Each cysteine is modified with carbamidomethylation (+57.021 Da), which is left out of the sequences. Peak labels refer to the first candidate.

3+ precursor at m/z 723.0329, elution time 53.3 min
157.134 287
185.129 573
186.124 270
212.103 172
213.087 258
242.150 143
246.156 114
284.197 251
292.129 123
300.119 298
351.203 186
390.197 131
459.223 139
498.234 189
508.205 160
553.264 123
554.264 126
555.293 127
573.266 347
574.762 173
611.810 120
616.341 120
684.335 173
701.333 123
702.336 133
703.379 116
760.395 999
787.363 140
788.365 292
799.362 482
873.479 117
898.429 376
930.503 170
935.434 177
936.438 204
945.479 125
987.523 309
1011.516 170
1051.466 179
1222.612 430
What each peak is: 351.20: y3 +GKF; 555.29: y5 +GF; 684.34: y6 +E; 799.36: y7 +D; 898.43: y8 +V; 1011.52: y9 +L; 1222.61: y11 +PN; 611.81: y11(2+); 185.13: b2 +LA; 284.20: b3 +V; 945.48: b9; 157.13: a2; 242.15: int AVA
Peptide: LAVAAYQNNPNLVDEGFGKF - fairly confident, 90%
Theoretical neutral mass: 2166.0746 Da
Precursor error: +1.1 ppm
Backbone bonds with an ion: 9 of 19
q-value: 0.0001
Protein match: Ribonuclease HI (rnhA, Q55801)
Measured neutral mass: 2166.077 Da
Order not fixed by the main ion series: L1-A2, A4-N9, P10-N11, G16-F17, G18-F20

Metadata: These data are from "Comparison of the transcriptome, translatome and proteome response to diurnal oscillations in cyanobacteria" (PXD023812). Source species: Synechocystis sp. PCC 6803 substr. GT-I. Conditions of this sample: strain: PCC 6803 substrain GT-I; material: cells; medium: BG-11; setting: turbidostat photobioreactor, artificial day-night light regime, 7% CO2. The protease used was trypsin. How were the spectra acquired? On Q Exactive HF, using HCD.